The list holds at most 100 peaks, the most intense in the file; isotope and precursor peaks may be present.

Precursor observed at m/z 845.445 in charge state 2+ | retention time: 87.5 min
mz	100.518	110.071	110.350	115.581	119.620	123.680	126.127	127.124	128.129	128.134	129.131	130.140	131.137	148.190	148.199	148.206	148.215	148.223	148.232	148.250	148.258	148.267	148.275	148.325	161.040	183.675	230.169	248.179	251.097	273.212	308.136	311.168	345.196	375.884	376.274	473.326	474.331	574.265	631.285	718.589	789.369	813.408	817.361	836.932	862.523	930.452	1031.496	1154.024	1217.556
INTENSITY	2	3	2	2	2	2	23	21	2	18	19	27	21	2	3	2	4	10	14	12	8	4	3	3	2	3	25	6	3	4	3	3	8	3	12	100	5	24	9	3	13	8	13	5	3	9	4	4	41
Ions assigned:
126.127 reporter ion
127.124 reporter ion
128.129 reporter ion
128.134 reporter ion
129.131 reporter ion
130.140 reporter ion
131.137 reporter ion
230.169 intact tag
345.196 b1
376.274 y1
473.326 y2
474.331 y2 isotope
574.265 b3
631.285 b4
789.369 a5
817.361 b5
836.932 parent-NH3^2+
930.452 b6
1031.496 b7
1217.556 b9
Putative IDs:
- [TMT6plex]-DNDGWITADPK[TMT6plex], probability 0.99
Mods: a TMT 6/10/11-plex tag on the N-terminus and a TMT 6/10/11-plex tag on K11; Chemical formula: C69[13C]8H118N16[15N]2O24; Calculated mass: 1688.8775 Da; Explained intensity: 77%; Backbone bonds with an ion: 8 of 10; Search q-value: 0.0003; Source protein: Fibrinogen beta chain (FGB, A0ABI7Z0Z5); Protein positions: 451-461; Protein's organism: Felis catus

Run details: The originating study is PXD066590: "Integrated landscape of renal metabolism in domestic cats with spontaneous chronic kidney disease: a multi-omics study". Sample: Felis catus. Recorded for this sample: material: kidney cortex. Digest: trypsin. Data were collected on Orbitrap Fusion Lumos.